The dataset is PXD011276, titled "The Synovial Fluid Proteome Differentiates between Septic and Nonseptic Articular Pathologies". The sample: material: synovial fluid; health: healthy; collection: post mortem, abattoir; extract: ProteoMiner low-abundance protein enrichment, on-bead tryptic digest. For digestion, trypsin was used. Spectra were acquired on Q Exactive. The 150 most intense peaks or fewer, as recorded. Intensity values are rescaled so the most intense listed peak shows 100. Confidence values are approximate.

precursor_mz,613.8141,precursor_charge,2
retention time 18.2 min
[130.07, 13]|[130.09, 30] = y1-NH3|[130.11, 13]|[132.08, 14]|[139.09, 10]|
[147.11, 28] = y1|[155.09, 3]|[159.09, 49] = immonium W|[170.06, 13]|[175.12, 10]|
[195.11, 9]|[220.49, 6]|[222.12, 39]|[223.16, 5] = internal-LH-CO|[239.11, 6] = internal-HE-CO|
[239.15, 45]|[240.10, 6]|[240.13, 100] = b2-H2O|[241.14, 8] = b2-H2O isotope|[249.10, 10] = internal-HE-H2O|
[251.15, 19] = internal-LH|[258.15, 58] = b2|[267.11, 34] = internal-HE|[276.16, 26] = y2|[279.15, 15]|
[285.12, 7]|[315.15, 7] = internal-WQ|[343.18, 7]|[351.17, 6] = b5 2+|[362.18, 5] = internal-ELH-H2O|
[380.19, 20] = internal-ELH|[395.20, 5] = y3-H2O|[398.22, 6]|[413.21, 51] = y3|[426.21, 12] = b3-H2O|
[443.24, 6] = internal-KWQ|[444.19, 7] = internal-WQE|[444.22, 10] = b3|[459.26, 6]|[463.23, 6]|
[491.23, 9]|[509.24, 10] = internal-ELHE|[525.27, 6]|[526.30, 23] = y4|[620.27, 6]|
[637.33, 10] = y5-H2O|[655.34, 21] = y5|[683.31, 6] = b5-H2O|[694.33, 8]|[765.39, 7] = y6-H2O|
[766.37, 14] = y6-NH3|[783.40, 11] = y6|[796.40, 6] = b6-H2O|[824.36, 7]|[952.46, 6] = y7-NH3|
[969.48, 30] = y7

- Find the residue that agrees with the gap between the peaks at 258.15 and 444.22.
  The gap comes to 186.07. The residue that fits is tryptophan (W), residue mass 186.08.

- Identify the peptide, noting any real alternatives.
  Q[Deamidated]KWQELHEK
Probability: 95%
Other candidates: none close

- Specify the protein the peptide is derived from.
  Apolipoprotein A-I (APOA1, A0A9L0RR06), residues 140 to 148.

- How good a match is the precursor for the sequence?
  +3.7 ppm, based on a calculated m/z of 613.8118.